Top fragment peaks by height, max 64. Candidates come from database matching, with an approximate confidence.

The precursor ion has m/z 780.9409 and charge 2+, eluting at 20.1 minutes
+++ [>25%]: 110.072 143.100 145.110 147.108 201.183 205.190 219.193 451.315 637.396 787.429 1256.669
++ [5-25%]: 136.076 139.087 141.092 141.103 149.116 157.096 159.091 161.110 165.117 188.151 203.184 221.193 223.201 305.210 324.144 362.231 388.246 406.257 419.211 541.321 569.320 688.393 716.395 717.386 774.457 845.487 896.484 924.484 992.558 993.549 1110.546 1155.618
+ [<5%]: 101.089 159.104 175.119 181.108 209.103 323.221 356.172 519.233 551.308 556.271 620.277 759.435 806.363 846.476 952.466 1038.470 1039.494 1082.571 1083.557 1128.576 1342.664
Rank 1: [iTRAQ8plex]-TYFAHWK[iTRAQ8plex] (99%)
Elemental formula: C62[13C]14H109N17[15N]2O16
Calculated monoisotopic mass: 1559.8710 Da
Error: -2.4 ppm
Bonds covered: 6 of 6
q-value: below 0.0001
Order taken from the database: none
What each peak is: 110.072 = imm. H | 136.076 = imm. Y | 159.091 = imm. W | 305.210 = whole tag | 356.172 = internal-FAH | 406.257 = b1 | 451.315 = y1 | 519.233 = internal-YFAH | 541.321 = a2 | 551.308 = b2-H2O | 569.320 = b2 | 637.396 = y2 | 688.393 = a3 | 716.395 = b3 | 759.435 = a4 | 774.457 = y3 | 787.429 = b4 | 845.487 = y4 | 896.484 = a5 | 924.484 = b5 | 992.558 = y5 | 1082.571 = a6 | 1110.546 = b6 | 1155.618 = y6

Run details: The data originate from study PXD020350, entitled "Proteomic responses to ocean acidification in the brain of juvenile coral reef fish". This sample is of Acanthochromis polyacanthus origin. Conditions of this sample: material: whole brain; time: juvenile, 5 weeks old; extract: protein, tryptic peptides, SCX fractionated; mixed channels: control and elevated CO2 (short-term, long-term, inter-generational) for sensitive and tolerant parental phenotypes. The peptides result from digestion with trypsin. Instrument | Q Exactive HF.